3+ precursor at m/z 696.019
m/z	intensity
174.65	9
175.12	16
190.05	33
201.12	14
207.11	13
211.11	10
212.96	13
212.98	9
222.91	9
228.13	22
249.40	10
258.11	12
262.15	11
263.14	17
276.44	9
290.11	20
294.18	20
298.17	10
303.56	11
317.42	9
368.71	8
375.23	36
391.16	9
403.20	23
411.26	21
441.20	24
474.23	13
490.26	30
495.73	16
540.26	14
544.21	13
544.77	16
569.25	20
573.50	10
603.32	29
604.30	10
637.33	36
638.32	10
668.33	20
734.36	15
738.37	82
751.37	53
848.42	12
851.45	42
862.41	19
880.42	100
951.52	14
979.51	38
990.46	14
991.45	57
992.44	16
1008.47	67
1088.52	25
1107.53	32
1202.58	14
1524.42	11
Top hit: VPTLPDDIQVQENFDLSR, 0.99
Elemental formula: C91H144N24O32 | Explained intensity: 64% | Bonds covered: 13 of 17 | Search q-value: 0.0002 | Termini: one end was not made by the enzyme
Interpreted peaks: 175.12 (y1+) | 262.15 (y2+) | 375.23 (y3+) | 490.26 (y4+) | 637.33 (y5+) | 751.37 (y6+) | 880.42 (y7+) | 1008.47 (y8+) | 1107.53 (y9+) | 298.17 (b3+) | 411.26 (b4+) | 738.37 (b7+) | 851.45 (b8+) | 979.51 (b9+) | 862.41 (y7-H2O+) | 990.46 (y8-H2O+) | 991.45 (y8-NH3+) | 495.73 (y8-H2O++) | 201.12 (internal LS) | 228.13 (internal QV) | 258.11 (internal QE) | 441.20 (internal LPDD) | 569.25 (internal PDDIQ) | 668.33 (internal PDDIQV)

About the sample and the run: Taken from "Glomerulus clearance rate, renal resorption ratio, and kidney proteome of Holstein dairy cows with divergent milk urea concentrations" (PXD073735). Origin (species): Bos taurus. Experimental condition: strain: German Holstein; material: kidney cortex and medulla; medium: total mixed ration, 15% crude protein. Digestion: trypsin. Instrument of acquisition: Q Exactive HF.